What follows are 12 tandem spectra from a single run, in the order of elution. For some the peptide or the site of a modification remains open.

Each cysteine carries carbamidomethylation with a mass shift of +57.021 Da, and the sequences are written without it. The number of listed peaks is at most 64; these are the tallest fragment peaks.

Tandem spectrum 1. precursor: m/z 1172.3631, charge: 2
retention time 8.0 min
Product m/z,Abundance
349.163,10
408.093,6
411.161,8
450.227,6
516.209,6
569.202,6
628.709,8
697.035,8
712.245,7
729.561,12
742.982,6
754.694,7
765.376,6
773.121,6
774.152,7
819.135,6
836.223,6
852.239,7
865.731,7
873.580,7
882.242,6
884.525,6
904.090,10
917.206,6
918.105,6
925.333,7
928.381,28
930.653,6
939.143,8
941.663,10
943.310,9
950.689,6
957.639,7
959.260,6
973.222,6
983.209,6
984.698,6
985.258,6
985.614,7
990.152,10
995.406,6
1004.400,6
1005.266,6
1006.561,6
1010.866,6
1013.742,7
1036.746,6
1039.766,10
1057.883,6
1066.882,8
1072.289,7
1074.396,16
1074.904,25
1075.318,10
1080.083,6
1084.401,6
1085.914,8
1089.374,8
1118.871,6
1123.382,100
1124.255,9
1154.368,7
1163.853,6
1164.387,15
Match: AEGHSDDESDS[Phospho]EGS[Phospho]DSESTSR
Estimated probability: 0.10
Close rivals: AEGHSDDES[Phospho]DSEGS[Phospho]DSESTSR (prob. 0.10); AEGHSDDESDS[Phospho]EGSDS[Phospho]ESTSR (prob. 0.10); AEGHSDDES[Phospho]DSEGSDS[Phospho]ESTSR (prob. 0.05)
Identified fragments, taking the likeliest candidate: 411.161: int. EGHS, 450.227: y4, 712.245: b7, 1123.382: prec-H3PO4++, 1163.853: prec-NH3++

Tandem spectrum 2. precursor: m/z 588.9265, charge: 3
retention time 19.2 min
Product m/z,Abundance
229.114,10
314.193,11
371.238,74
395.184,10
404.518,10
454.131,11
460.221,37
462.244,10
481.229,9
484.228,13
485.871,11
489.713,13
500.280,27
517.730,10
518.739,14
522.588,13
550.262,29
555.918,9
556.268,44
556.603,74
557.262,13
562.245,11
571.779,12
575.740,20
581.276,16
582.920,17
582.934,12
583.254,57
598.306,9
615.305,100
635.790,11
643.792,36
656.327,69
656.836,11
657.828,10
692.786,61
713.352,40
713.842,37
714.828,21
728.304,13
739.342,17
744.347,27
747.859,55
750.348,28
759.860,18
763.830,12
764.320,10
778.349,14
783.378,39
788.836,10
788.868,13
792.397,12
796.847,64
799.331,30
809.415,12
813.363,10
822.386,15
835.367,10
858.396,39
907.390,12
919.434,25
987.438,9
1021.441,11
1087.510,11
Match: TAS[Phospho]NPKVENEDEPVR
Estimated probability: 0.99
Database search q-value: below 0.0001
Identified fragments: 371.238: y3, 454.131: b4, 500.280: y4, 556.268: prec-H3PO4+++, 556.603: prec-H3PO4+++ M+1, 575.740: b10++, 582.934: prec-H2O+++, 583.254: prec-NH3+++, 615.305: y5, 656.327: y11++, 713.352: y12++, 744.347: y6, 747.859: y13-H3PO4++, 750.348: a7, 778.349: b7, 783.378: y14-H3PO4++, 796.847: y13++, 809.415: b8-H3PO4, 858.396: y7, 907.390: b8, 987.438: y8, 1021.441: b9

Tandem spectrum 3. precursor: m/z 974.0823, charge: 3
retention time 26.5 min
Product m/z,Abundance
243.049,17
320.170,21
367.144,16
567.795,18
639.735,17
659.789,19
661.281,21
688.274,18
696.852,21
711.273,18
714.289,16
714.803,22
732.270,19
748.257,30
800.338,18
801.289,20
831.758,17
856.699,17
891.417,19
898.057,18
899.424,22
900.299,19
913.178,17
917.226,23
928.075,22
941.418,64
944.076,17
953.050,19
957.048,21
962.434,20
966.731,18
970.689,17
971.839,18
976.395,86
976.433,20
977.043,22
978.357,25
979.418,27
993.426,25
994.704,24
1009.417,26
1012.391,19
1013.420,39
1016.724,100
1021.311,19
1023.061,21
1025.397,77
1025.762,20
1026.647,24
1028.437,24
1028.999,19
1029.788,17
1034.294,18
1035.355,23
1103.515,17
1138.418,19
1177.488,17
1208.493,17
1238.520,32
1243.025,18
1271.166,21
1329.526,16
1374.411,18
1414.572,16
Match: TS[Phospho]PADHGGSVGSESGGSAVDSVAGEHSVSGR
Estimated probability: 0.20
Close rivals: T[Phospho]SPADHGGSVGSESGGSAVDSVAGEHSVSGR (prob. 0.15); TSPADHGGS[Phospho]VGSESGGSAVDSVAGEHSVSGR (prob. 0.05); TSPADHGGSVGSESGGSAVDS[Phospho]VAGEHSVSGR (prob. 0.05)
Identified fragments, taking the likeliest candidate: 732.270: b16++, 899.424: y9, 941.418: prec-H3PO4+++, 962.434: b22-H3PO4++, 1208.493: b26++

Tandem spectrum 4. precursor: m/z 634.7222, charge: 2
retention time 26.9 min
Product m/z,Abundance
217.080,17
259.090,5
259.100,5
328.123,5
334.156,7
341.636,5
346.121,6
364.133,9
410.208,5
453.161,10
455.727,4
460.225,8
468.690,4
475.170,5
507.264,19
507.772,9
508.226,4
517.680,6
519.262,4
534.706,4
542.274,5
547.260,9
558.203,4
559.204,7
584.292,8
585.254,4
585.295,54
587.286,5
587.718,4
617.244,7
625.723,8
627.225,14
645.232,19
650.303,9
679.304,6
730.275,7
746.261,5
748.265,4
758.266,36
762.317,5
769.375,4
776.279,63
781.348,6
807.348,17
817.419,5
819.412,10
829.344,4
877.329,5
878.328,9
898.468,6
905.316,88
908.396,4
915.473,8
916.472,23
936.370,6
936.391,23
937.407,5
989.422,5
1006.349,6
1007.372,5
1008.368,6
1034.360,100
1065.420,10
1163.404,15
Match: RSS[Phospho]FSMEEES
Estimated probability: 0.50
Close rivals: RS[Phospho]SFSMEEES (prob. 0.50)
Identified fragments, taking the likeliest candidate: 217.080: y2-H2O, 259.090: int. EE, 346.121: y3-H2O, 364.133: y3, 453.161: b7++, 460.225: b4-H3PO4, 468.690: b8-H3PO4++, 475.170: y4-H2O, 517.680: b8++, 547.260: b5-H3PO4, 558.203: b4, 617.244: a5, 625.723: prec-H2O++, 627.225: b5-H2O, 645.232: b5, 758.266: b6-H2O, 776.279: b6, 807.348: b7-H3PO4, 905.316: b7, 936.391: b8-H3PO4, 1034.360: b8, 1065.420: b9-H3PO4, 1163.404: b9

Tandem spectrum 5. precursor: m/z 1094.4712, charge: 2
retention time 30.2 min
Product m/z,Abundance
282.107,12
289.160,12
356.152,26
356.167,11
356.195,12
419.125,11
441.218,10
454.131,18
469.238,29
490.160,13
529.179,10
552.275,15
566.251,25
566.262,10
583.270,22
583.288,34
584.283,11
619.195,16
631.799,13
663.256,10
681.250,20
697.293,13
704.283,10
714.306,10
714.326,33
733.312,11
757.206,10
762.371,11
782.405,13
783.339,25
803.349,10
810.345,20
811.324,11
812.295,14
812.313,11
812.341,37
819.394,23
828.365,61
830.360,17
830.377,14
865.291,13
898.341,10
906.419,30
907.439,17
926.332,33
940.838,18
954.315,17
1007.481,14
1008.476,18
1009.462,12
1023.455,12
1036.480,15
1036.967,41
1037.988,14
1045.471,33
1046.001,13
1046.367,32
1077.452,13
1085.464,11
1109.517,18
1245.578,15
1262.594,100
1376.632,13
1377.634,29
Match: S[Phospho]TGQLNMNPGTTSGNTATAER
Estimated probability: 0.80
Close rivals: ST[Phospho]GQLNMNPGTTSGNTATAER (prob. 0.15)
Identified fragments, taking the likeliest candidate: 356.152: b4-H3PO4, 454.131: b4, 469.238: b5-H3PO4, 583.270: y12++, 583.288: b6-H3PO4, 631.799: y13++, 663.256: b6-H2O, 681.250: b6, 714.326: b7-H3PO4, 762.371: y7, 812.295: b7, 819.394: y8, 828.365: b8-H3PO4, 898.341: a8, 906.419: y9, 926.332: b8, 1007.481: y10, 1045.471: prec-H3PO4++, 1085.464: prec-H2O++, 1245.578: y13-NH3, 1262.594: y13, 1376.632: y14

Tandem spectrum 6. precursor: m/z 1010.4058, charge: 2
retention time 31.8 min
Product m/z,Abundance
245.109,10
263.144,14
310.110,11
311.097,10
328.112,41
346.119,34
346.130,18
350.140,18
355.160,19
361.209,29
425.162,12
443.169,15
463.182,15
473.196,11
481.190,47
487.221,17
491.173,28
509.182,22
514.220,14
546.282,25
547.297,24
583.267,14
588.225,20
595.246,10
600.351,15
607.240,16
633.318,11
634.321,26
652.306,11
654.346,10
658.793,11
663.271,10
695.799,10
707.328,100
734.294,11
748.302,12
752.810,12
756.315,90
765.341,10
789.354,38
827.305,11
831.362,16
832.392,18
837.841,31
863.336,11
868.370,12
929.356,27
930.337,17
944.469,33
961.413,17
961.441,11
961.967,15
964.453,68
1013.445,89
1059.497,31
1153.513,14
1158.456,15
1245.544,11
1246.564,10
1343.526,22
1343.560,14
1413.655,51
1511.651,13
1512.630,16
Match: ETDYPAGEDLS[Phospho]ESGQVDK
Estimated probability: 0.95
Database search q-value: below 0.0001
Identified fragments: 245.109: y2-NH3, 328.112: b3-H2O, 346.119: b3, 355.160: int. PAGE, 361.209: y3, 481.190: a4, 491.173: b4-H2O, 509.182: b4, 546.282: y5, 583.267: int. PAGEDL, 588.225: b5-H2O, 633.318: y6, 658.793: y13-H3PO4++, 663.271: y12-H2O++, 707.328: y14-H3PO4++, 734.294: b7, 756.315: y14++, 831.362: y8-H3PO4, 837.841: y15++, 863.336: b8, 929.356: y8, 944.469: y9-H3PO4, 961.413: prec-H3PO4++, 1059.497: y10-H3PO4, 1245.544: y12-H3PO4, 1343.526: y12, 1413.655: y14-H3PO4, 1511.651: y14

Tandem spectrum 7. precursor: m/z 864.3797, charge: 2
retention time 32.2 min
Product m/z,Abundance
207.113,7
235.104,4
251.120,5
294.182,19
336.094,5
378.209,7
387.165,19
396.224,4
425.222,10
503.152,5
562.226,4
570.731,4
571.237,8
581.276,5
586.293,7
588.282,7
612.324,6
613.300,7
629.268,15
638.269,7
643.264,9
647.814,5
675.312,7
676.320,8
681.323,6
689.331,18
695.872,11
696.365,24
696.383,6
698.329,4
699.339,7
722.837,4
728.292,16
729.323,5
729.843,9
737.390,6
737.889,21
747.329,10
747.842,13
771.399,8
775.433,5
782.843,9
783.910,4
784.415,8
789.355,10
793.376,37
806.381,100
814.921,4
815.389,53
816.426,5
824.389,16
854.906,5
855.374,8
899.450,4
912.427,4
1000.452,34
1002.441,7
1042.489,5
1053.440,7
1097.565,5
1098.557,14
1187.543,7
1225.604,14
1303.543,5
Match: YATS[Phospho]PKPNNSYMFK
Estimated probability: 0.98
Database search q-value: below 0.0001
Identified fragments: 207.113: a2, 235.104: b2, 294.182: y2, 425.222: y3, 503.152: b4, 562.226: b10-NH3++, 570.731: b10++, 588.282: y4, 613.300: y10++, 643.264: b11-H2O++, 647.814: y11-H3PO4++, 675.312: y5, 698.329: y12-H3PO4++, 728.292: b6, 747.329: y12++, 782.843: y13++, 789.355: y6, 815.389: prec-H3PO4++, 855.374: prec-H2O++, 1000.452: y8, 1042.489: b10-H3PO4, 1053.440: b9, 1225.604: y10, 1303.543: b11

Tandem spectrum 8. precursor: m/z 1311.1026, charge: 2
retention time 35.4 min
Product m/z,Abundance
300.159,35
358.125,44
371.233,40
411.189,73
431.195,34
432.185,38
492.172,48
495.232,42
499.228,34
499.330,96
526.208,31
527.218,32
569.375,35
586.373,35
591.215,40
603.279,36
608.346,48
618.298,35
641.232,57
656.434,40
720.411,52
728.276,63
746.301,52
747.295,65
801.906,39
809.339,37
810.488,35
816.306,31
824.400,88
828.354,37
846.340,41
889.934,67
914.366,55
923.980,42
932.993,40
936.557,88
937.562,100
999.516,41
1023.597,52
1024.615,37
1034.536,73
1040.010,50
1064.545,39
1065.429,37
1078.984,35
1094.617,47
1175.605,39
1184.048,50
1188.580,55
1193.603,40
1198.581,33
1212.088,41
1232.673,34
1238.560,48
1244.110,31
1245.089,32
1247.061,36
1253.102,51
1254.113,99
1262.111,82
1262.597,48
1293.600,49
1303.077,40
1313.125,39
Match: EDALDDSVSSSSVHASPLASS[Phospho]PVRK
Estimated probability: 0.60
Close rivals: EDALDDSVSSSSVHASPLAS[Phospho]SPVRK (prob. 0.30)
Identified fragments, taking the likeliest candidate: 411.189: b4-H2O, 499.330: y4, 526.208: b5-H2O, 641.232: b6-H2O, 728.276: b7-H2O, 801.906: y15++, 824.400: y7, 914.366: b9-H2O, 932.993: y19-H3PO4++, 936.557: y9-H3PO4, 937.562: y9-H3PO4 M+1, 1023.597: y10-H3PO4, 1034.536: y9, 1094.617: y11-H3PO4, 1175.605: y11-NH3, 1262.111: prec-H3PO4++

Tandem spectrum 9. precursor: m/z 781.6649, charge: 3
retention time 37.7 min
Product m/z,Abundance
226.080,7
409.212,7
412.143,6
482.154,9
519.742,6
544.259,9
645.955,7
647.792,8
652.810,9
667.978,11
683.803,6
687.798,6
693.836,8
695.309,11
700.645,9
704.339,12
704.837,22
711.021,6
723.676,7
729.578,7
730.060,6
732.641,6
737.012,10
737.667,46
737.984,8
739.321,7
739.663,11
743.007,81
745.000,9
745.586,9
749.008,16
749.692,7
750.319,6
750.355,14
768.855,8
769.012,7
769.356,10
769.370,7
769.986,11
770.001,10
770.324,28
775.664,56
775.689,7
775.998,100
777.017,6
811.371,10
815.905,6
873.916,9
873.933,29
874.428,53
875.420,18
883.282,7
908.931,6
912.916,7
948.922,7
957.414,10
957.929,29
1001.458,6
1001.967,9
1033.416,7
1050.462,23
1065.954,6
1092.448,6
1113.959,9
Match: ENGES[Phospho]PLELEQLDQHHEMK
Estimated probability: 0.90
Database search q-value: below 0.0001
Identified fragments: 226.080: b2-H2O, 412.143: b4-H2O, 544.259: y4, 647.792: y10++, 700.645: y17+++, 704.339: y11++, 749.008: prec-H3PO4+++, 768.855: y12++, 769.356: y12++ M+1, 775.664: prec-H2O+++, 775.998: prec-NH3+++, 873.933: y14++, 874.428: y14++ M+1, 948.922: y15-NH3++, 957.414: y15++, 1001.458: y17-H3PO4++, 1001.967: y17-H3PO4++ M+1, 1033.416: b17++, 1050.462: y17++

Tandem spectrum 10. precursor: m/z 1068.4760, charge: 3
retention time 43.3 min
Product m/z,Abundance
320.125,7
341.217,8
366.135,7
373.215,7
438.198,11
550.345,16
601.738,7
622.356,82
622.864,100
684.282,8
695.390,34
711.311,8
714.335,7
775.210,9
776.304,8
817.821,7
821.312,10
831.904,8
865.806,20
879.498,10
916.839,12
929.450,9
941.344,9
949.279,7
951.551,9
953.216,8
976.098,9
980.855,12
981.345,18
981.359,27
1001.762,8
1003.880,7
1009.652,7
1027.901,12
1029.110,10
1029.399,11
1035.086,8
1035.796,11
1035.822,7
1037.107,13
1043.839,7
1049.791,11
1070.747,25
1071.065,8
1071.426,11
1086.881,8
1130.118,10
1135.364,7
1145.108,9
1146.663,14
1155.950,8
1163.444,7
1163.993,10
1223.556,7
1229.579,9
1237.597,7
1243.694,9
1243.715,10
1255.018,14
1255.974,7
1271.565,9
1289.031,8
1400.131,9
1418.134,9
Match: AEPAS[Phospho]PDS[Phospho]PKGSSETETEPPVALAPGPAPTR
Estimated probability: 0.35
Close rivals: AEPASPDS[Phospho]PKGSS[Phospho]ETETEPPVALAPGPAPTR (prob. 0.10); AEPAS[Phospho]PDSPKGSS[Phospho]ETETEPPVALAPGPAPTR (prob. 0.10); AEPASPDS[Phospho]PKGS[Phospho]SETETEPPVALAPGPAPTR (prob. 0.10)
Identified fragments, taking the likeliest candidate: 373.215: y3, 438.198: b5-H3PO4, 622.356: y13++, 695.390: y7, 865.806: b16++, 879.498: y9, 980.855: b18++, 981.359: b18++ M+1, 1029.399: b19++, 1035.822: prec-H3PO4+++, 1145.108: y23++, 1146.663: y12, 1243.715: y13, 1255.018: b24++, 1418.134: y27++

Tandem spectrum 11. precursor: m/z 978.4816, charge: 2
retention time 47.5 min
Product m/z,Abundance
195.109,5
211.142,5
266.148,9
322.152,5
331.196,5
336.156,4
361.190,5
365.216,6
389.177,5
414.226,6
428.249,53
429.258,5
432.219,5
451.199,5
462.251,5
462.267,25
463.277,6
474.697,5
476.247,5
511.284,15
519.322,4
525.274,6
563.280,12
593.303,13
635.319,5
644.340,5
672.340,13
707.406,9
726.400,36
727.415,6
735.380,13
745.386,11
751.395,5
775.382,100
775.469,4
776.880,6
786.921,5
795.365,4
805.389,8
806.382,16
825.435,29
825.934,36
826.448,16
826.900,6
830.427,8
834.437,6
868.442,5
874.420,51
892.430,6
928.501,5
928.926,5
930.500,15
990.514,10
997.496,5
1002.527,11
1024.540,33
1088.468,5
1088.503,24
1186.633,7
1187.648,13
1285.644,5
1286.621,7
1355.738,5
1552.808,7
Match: ASTFPPAPVPGEPVT[Phospho]PPSK
Estimated probability: 0.90
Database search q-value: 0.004
Identified fragments: 266.148: int. PPA, 331.196: y3, 336.156: int. STF, 365.216: int. PAPV, 389.177: b4-H2O, 428.249: y4, 462.267: int. PPAPV, 511.284: y5-H3PO4, 644.340: a7, 672.340: b7, 707.406: y7-H3PO4, 726.400: y15-H3PO4++, 775.382: y15++, 805.389: y7, 868.442: b9, 990.514: y10-H3PO4, 1088.503: y10, 1186.633: y12-H3PO4

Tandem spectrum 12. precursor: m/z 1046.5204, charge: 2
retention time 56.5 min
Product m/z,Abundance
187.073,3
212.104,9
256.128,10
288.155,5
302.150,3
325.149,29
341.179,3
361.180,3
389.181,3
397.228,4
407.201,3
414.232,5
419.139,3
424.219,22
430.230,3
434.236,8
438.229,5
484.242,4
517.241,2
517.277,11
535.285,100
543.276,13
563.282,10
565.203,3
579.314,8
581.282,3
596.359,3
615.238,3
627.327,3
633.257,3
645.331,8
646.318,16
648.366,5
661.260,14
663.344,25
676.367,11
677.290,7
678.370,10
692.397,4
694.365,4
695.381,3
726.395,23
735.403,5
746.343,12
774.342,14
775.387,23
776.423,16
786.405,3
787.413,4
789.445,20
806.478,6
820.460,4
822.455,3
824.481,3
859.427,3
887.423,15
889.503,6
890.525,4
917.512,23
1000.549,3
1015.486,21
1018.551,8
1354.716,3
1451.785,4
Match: [Acetyl]-AAASVTPPGS[Phospho]LELLQPGFSK
Estimated probability: 0.90
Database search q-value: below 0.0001
Identified fragments: 256.128: b3, 288.155: int. SVT, 302.150: int. PGF, 325.149: b4-H2O, 389.181: int. PGFS, 424.219: b5-H2O, 438.229: y4, 517.277: y5-H2O, 535.285: y5, 543.276: b6, 645.331: y6-H2O, 646.318: y6-NH3, 661.260: int. PPGS[Phospho]LE, 663.344: y6, 677.290: int. PGS[Phospho]LEL, 726.395: y14-H3PO4++, 775.387: y14++, 776.423: y7, 889.503: y8, 1000.549: y9-H2O, 1018.551: y9, 1354.716: y13-H3PO4, 1451.785: y14-H3PO4

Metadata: The biological source of the sample is Homo sapiens. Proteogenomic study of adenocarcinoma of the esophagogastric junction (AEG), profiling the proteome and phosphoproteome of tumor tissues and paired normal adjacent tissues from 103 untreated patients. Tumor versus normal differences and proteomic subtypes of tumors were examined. Digest: trypsin. The spectra were recorded on autoflex.